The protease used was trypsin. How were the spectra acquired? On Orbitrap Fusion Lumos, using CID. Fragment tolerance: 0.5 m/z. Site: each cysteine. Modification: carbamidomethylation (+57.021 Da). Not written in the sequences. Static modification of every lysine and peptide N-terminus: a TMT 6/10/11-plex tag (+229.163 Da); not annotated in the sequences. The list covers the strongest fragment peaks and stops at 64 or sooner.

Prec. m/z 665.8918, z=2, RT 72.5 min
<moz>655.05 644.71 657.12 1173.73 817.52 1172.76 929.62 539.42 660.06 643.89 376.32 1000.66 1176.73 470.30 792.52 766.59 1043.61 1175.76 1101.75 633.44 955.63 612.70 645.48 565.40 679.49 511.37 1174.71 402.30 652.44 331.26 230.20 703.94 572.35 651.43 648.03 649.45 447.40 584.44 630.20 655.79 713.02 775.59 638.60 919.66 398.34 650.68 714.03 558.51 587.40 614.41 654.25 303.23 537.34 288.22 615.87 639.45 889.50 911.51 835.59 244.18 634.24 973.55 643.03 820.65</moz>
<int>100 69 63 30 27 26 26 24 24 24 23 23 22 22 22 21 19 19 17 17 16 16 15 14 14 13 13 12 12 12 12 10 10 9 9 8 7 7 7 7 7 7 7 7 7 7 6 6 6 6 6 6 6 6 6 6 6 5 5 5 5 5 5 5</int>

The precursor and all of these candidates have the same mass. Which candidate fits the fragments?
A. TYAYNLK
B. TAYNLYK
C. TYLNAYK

Answer: B
Match counts for b and y ions: 6 for A, 12 for B and 6 for C.

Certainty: 99%
Marked peaks: {"a(1)": 303.23, "b(1)": 331.26, "y(1)": 376.32, "b(2)": 402.30, "a(3)": 537.34, "y(2)": 539.42, "b(3)": 565.40, "a(4)": 651.43, "y(3)": 652.44, "parent-H2O++": 657.12, "b(4)": 679.49, "y(4)": 766.59, "b(5)-NH3": 775.59, "b(5)": 792.52, "y(5)": 929.62, "b(6)": 955.63, "y(6)": 1000.66}